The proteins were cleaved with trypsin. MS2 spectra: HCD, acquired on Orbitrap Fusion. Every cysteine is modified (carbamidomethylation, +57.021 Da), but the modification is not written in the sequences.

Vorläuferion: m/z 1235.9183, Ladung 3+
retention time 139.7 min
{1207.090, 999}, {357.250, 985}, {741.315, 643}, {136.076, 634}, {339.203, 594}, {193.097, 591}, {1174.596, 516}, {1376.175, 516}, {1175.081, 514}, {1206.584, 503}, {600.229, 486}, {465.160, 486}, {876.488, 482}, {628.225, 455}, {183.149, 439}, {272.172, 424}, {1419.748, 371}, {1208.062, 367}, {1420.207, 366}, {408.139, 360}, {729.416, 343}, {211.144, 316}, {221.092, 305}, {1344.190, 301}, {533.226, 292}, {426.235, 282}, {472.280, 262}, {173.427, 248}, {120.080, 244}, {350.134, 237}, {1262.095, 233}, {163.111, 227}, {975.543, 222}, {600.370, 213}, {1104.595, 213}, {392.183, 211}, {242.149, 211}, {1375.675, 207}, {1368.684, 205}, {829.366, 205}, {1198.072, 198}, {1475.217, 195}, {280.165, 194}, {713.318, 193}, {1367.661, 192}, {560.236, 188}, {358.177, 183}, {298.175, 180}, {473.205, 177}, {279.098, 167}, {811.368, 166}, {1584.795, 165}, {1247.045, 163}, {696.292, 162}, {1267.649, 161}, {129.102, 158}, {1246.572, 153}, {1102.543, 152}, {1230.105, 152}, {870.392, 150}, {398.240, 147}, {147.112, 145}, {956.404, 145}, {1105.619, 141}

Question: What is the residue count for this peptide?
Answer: Residues: 31.

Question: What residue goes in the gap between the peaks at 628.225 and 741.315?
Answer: The residue mass of leucine or isoleucine (L/I) is 113.084, which matches the gap of 113.090.

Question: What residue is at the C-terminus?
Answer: Residue: lysine (K).

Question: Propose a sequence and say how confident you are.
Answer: GYEDYLQSPLQPLM[+15.9949]DNLESQTYEVFEKDPIK (near certain)

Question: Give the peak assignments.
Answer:
imm F 120.080
y1-H2O 129.102
imm Y 136.076
y1 147.112
internal-PL-CO 183.149
a2 193.097
internal-PL 211.144
b2 221.092
internal-LQ 242.149
internal-DY 279.098
internal-SPL-H2O 280.165
internal-SPL 298.175
internal-PLQ 339.203
b3 350.134
y3 357.250
internal-PLM[+15.9949] 358.177
internal-DYL 392.183
internal-YED 408.139
internal-LQSP 426.235
b4 465.160
y4 472.280
internal-PLM[+15.9949]D 473.205
a5 600.229
y5 600.370
b5 628.225
a6 713.318
y6 729.416
b6 741.315
y7 876.488
b8 956.404
y8 975.543
y9 1104.595
y20-NH3(2+) 1198.072
y20(2+) 1206.584
y20(2+) isotope 1207.090
y21-NH3(2+) 1262.095
y10 1267.649
y11 1368.684
y23(2+) 1375.675
y23(2+) isotope 1376.175

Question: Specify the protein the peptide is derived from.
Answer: Protein arginine N-methyltransferase 5 (PRMT5, O14744), residues 303 to 333.

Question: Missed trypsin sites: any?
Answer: 1, C-terminal to K27.